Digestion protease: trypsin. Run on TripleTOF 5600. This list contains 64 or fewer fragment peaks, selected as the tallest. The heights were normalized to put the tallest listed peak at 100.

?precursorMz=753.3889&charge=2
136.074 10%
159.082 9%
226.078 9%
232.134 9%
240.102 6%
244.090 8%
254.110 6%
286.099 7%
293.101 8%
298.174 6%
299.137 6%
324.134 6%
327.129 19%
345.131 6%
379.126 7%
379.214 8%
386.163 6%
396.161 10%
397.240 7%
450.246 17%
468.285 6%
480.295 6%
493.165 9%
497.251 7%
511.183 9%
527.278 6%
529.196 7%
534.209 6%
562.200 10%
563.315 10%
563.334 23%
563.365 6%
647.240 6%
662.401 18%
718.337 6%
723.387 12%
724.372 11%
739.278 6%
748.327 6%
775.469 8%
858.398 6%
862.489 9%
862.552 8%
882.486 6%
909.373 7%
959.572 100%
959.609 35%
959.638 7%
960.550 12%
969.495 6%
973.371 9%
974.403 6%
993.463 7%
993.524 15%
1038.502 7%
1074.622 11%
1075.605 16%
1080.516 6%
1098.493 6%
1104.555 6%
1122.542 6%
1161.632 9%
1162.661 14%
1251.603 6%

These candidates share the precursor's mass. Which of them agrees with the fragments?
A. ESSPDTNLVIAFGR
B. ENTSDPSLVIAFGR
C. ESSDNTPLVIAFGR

B = ENTSDPSLVIAFGR. Count of matched b and y ions: 5 for A, 9 for B and 5 for C.

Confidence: very strong
Ion assignments:
  226.078 b(2)-H2O
  244.090 b(2)
  327.129 b(3)-H2O
  379.214 y(3)
  450.246 y(4)
  480.295 y(9)(2+)
  529.196 b(5)-H2O
  563.334 y(5)
  662.401 y(6)
  775.469 y(7)
  959.572 y(9)
  1038.502 b(10)-H2O
  1161.632 y(11)